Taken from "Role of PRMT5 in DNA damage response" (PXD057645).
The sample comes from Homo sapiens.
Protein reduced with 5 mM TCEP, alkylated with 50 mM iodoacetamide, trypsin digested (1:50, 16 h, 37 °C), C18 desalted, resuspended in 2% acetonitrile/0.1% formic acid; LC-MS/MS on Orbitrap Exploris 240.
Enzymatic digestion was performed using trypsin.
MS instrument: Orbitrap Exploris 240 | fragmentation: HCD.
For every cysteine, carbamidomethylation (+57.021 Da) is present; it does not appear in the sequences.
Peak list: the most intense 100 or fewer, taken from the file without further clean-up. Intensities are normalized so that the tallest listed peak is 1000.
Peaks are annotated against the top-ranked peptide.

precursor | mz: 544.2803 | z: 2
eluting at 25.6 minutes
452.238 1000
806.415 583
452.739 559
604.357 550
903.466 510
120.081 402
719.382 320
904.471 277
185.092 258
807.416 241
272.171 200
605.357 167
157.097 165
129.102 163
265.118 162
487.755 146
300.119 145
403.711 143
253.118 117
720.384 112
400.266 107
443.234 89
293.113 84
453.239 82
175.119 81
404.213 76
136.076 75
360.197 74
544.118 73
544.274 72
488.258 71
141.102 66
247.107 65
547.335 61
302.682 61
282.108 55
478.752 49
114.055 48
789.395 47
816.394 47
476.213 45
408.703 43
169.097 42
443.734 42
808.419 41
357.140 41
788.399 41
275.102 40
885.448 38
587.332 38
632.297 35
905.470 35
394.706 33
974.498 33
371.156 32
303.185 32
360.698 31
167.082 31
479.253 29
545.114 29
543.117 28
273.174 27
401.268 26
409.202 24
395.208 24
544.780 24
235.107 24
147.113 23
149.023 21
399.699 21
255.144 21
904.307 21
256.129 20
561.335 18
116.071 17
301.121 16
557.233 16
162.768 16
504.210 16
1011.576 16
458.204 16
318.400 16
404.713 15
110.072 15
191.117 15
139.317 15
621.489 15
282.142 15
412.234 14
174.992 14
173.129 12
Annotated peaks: 114.055 b1, 120.081 imm F, 141.102 int(AP-CO), 157.097 a2, 167.082 b2-H2O, 169.097 int(AP), 175.119 y1, 185.092 b2, 255.144 y2-NH3, 256.129 int(APS), 272.171 y2, 273.174 y2 isotope, 282.108 int(PSD-H2O), 282.142 b3, 300.119 int(PSD), 301.121 int(PSD) isotope, 302.682 y5²⁺, 303.185 y5²⁺ isotope, 357.140 int(PSDG), 360.197 y6²⁺, 360.698 y6²⁺ isotope, 371.156 int(APSD), 394.706 y7-H2O²⁺, 395.208 y7-H2O²⁺ isotope, 400.266 y3, 401.268 y3 isotope, 403.711 y7²⁺, 404.213 y7²⁺ isotope, 404.713 y7²⁺ 2nd isotope, 443.234 y8-H2O²⁺, 443.734 y8-H2O²⁺ isotope, 452.238 y8²⁺, 452.739 y8²⁺ isotope, 453.239 y8²⁺ 2nd isotope, 478.752 y9-H2O²⁺, 479.253 y9-H2O²⁺ isotope, 487.755 y9²⁺, 488.258 y9²⁺ isotope, 504.210 int(PSDGF), 547.335 y4, 587.332 y5-NH3, 604.357 y5, 605.357 y5 isotope, 719.382 y6, 720.384 y6 isotope, 788.399 y7-H2O, 789.395 y7-NH3, 806.415 y7, 807.416 y7 isotope, 808.419 y7 2nd isotope, 816.394 b8, 903.466 y8, 904.471 y8 isotope, 905.470 y8 2nd isotope, 974.498 y9
Proposed sequence: (+42.01)-AAPSDGFKPR
Assignment confidence: 0.99
Modifications: acetylation on the N-terminus
Mass error: +0.2 ppm
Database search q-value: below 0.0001
From protein: Ribosomal RNA small subunit methyltransferase NEP1 (EMG1, Q92979)
Taxon: Homo sapiens
Neutral mass: 1086.546 Da